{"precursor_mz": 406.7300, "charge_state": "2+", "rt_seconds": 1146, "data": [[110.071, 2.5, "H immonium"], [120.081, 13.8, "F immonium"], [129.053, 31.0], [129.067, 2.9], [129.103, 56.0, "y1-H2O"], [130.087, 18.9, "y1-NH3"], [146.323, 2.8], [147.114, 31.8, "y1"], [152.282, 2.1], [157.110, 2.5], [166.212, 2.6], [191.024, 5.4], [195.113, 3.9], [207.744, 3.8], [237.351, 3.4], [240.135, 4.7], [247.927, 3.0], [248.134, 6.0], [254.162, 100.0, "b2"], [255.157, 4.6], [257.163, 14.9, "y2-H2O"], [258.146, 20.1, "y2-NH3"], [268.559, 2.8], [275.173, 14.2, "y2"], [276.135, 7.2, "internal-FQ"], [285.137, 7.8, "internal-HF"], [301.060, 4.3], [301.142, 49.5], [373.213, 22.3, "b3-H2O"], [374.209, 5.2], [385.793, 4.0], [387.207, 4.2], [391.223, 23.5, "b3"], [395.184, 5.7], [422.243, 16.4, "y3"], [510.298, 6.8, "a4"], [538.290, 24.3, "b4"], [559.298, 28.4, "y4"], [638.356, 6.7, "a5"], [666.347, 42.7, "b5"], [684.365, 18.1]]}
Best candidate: RPHFQK - fairly high
Modifications: none
Molecular formula: C37H57N13O8
Calculated mass: 811.4453 Da
Mass error: +0.2 ppm
Organism: Homo sapiens
Order not fixed by the main ion series: R1-P2

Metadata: organism=Homo sapiens. Proteolytic enzyme: trypsin. The fragmentation method was HCD.